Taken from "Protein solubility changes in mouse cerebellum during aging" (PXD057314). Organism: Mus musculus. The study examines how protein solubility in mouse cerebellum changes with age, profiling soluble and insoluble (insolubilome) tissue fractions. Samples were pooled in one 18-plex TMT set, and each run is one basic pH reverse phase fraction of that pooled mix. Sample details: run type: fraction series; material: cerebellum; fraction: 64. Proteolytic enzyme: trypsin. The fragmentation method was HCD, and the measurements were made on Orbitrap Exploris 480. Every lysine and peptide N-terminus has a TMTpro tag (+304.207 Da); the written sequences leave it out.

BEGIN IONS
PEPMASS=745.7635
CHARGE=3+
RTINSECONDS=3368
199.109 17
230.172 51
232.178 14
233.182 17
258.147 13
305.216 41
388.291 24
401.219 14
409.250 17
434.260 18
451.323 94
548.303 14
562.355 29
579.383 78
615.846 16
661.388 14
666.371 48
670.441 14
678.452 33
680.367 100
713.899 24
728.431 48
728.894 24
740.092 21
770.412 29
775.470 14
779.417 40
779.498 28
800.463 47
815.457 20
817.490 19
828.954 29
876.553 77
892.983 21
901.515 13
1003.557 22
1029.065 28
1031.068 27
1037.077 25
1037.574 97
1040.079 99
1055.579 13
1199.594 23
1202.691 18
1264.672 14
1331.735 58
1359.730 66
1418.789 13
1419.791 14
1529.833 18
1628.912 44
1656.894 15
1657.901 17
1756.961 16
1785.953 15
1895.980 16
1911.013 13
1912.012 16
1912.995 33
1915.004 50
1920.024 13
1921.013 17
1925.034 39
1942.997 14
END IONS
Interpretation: ENLRPASSAEPTVQK
Estimated confidence: 99%
Mods: only the fixed ones; Elemental formula: C84[13C]14H165N23[15N]4O31; Precursor error: +7.6 ppm; Intensity explained: 54%; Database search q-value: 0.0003; Source protein: Junctophilin-3 (Jph3, Q9ET77); Organism: Mus musculus; Measured neutral mass: 2234.269 Da
Assigned peaks:
451.323	y1
579.383	y2
678.452	y3
779.498	y4
876.553	y5
1418.789	y11
901.515	y14 2+
434.260	b1
548.303	b2
661.388	b3
817.490	b4
409.250	b4 2+
615.846	b9 2+
1359.730	b10
680.367	b10 2+
728.894	b11 2+
779.417	b12 2+
1656.894	b13
828.954	b13 2+
892.983	b14 2+
562.355	y2-NH3
800.463	b4-NH3
1055.579	b7-NH3
770.412	b12-H2O 2+
1331.735	a10
1628.912	a13
740.092	parent-NH3 3+
199.109	PT internal
305.216	intact tag
1419.791	y11 13C
1657.901	b13 13C